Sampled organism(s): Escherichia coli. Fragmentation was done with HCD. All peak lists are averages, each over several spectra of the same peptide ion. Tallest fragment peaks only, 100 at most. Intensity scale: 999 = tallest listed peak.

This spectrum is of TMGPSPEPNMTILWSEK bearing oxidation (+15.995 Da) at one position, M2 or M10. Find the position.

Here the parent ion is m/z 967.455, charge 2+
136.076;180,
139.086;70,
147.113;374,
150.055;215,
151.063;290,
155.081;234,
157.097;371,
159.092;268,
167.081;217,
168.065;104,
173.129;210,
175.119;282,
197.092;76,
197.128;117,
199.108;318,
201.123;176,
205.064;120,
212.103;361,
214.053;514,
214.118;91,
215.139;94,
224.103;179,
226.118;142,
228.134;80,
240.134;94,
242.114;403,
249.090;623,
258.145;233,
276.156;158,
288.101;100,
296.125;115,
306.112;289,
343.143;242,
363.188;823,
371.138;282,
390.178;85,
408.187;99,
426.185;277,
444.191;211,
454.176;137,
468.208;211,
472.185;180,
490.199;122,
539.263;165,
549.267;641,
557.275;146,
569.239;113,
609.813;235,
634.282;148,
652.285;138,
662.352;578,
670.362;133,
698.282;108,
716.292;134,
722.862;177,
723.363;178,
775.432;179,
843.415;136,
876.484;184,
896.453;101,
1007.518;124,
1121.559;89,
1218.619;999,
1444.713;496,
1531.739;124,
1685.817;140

When tested against b2 at 249.090, y10 at 1218.619 and y12 at 1444.713, the placement at M2 holds and the placement at M10 does not. The modification is located at M2, i.e. TM[Oxidation]GPSPEPNMTILWSEK.

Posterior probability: 99%
Peak labels: {"y1": 147.113, "y2": 276.156, "y3": 363.188, "y4": 549.267, "y5": 662.352, "y6": 775.432, "y7": 876.484, "y8": 1007.518, "y9": 1121.559, "y10": 1218.619, "y10²⁺": 609.813, "y12": 1444.713, "y12²⁺": 722.862, "y13": 1531.739, "y15": 1685.817, "y15²⁺": 843.415, "b2": 249.090, "b3": 306.112, "b5": 490.199, "b7": 716.292, "y2-H2O": 258.145, "b3-CH4SO": 242.114, "b3-H2O": 288.101, "b5-H2O": 472.185, "b6-H2O": 569.239, "b7-CH4SO": 652.285, "b7-H2O": 698.282, "int. GP": 155.081, "int. TI-H2O": 197.128, "int. M[Oxidation]G": 205.064, "int. PN": 212.103, "int. TI": 215.139, "int. PNM": 343.143, "int. PNMT": 444.191, "int. PNMTI": 557.275, "int. PNMTIL": 670.362, "immonium W": 159.092, "y12²⁺+i": 723.363}